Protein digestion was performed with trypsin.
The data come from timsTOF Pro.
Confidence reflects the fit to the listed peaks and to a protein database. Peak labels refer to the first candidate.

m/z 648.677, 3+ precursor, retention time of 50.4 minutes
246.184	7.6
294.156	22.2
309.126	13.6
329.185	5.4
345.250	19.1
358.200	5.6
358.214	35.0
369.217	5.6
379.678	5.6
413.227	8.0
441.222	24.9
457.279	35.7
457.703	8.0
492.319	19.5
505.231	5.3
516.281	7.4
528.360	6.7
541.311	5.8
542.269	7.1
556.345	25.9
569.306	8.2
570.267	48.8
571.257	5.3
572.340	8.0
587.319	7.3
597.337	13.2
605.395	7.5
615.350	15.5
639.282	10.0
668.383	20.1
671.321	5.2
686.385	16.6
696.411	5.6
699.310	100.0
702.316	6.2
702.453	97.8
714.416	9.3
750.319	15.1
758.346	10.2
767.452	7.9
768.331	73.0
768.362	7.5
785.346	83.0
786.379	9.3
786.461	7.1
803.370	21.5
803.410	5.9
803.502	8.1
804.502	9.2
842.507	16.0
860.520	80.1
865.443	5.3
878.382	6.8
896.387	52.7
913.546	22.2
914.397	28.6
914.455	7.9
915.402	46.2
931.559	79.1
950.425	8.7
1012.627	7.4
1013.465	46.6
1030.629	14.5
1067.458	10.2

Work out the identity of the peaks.
246.184 y2 +VK, 345.250 y3 +V, 492.319 y4 +F, 605.395 y5 +I, 702.453 y6 +P, 803.502 y7 +T, 860.520 y8 +G, 931.559 y9 +A, 1030.629 y10 +V, 294.156 b3 +GHV, 441.222 b4 +F, 570.267 b5 +E, 699.310 b6 +E, 914.397 b8 +SQ, 457.703 b8++, 1013.465 b9 +V, 842.507 y8-H2O, 913.546 y9-H2O, 457.279 y9-H2O++, 1012.627 y10-H2O, 768.331 b7-H2O, 896.387 b8-H2O, 413.227 a4, 542.269 a5, 358.214 internal-PIF, 505.231 internal-VFEE, 556.345 internal-PIFVV

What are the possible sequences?
GHVFEESQVAGTPIFVVK [almost certain]

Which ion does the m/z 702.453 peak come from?
The ion y6 gives the peak at m/z 702.453; it corresponds to the last 6 residues (PIFVVK), charge 1+.

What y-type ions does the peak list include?
y2, y3, y4, y5, y6, y7, y8, y9 and y10.